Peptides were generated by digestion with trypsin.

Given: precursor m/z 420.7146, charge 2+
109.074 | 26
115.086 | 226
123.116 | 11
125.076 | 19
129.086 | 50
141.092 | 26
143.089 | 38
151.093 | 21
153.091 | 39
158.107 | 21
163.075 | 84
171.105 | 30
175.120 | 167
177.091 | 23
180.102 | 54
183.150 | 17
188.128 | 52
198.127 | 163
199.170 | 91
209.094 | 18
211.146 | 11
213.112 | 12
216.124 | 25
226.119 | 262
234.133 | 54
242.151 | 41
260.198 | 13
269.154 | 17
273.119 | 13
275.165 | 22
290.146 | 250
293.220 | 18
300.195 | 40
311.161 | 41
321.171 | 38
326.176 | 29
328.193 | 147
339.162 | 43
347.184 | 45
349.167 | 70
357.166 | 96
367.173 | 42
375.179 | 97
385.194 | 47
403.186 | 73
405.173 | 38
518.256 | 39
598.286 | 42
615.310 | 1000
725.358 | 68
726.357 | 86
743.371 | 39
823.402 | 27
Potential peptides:
  PQPLDDR (99%)
Modified residues: none
Elemental formula: C35H57N11O13
Theoretical neutral mass: 839.4137 Da
Mass error: +1.1 ppm
Explained intensity: 52%
Bond coverage: 6 of 6
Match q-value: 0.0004
Residues whose order the peaks leave open: none
Explained peaks: y1+ 175.12 | internal PL-CO 183.15 | a2+ 198.13 | b2-NH3+ 209.09 | internal PL 211.15 | b2+ 226.12 | y2-NH3+ 273.12 | y2+ 290.15 | y3+ 405.17 | y4+ 518.26 | y5-NH3+ 598.29 | y5+ 615.31 | y6-H2O+ 725.36 | y6+ 743.37